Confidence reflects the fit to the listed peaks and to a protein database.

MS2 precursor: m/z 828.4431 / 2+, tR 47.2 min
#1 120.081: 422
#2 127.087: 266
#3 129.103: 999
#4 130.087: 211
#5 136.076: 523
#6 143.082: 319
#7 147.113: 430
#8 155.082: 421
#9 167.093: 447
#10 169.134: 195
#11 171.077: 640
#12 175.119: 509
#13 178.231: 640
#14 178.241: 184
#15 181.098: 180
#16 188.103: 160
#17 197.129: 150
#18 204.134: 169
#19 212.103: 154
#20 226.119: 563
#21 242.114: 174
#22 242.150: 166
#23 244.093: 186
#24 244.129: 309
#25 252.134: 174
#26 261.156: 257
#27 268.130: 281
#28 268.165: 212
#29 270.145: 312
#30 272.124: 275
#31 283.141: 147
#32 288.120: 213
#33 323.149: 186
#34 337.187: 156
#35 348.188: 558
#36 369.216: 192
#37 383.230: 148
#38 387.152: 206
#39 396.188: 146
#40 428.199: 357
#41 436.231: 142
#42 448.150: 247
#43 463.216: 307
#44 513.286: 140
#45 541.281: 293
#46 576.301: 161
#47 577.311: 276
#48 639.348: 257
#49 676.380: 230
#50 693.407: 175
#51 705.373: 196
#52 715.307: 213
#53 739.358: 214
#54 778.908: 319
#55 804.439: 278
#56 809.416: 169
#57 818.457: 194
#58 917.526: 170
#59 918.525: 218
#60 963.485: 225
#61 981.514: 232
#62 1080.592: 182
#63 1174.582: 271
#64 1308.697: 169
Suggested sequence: VPTAIH[Carbamidomethyl]QLYLDSNK
Match confidence: very likely, 90%
Precursor mass error: +2.3 ppm
Matched intensity: 43%
Bond coverage: 12 of 13
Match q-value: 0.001
Protein's organism: Homo sapiens
Precursor neutral mass: 1654.872 Da
Order taken from the database: T3-A4
Peak annotations: 129.103 is y1-H2O, 348.188 is y3, 136.076 is Y immonium, 147.113 is y1, 778.908 is y13²⁺, 270.145 is internal PTA, 244.129 is y2-NH3, 463.216 is y4, 804.439 is b7, 577.311 is internal PTAIH[Carbamidomethyl], 1174.582 is y9, 261.156 is y2, 676.380 is b6, 963.485 is y8-NH3, 739.358 is y6, 130.087 is y1-NH3, 705.373 is internal PTAIH[Carbamidomethyl]Q, 169.134 is a2, 369.216 is b4, 1080.592 is b9, 252.134 is internal PTA-H2O, 917.526 is b8, 1308.697 is b11, 576.301 is y5, 197.129 is b2, 383.230 is internal PTAI, 436.231 is internal IH[Carbamidomethyl]Q

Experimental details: The sample was prepared from Homo sapiens. The sample: material: nucleus pulposus; treatment: ex vivo explant culture with heavy arginine and lysine in hypoxia (1% oxygen); time: 7 days; medium: arginine- and lysine-free alpha-MEM with 10% dialysed FBS, Arg6 and Lys4. Proteins were proteolysed with trypsin. The mass spectrometer used was Orbitrap Fusion Lumos, with HCD as the fragmentation method.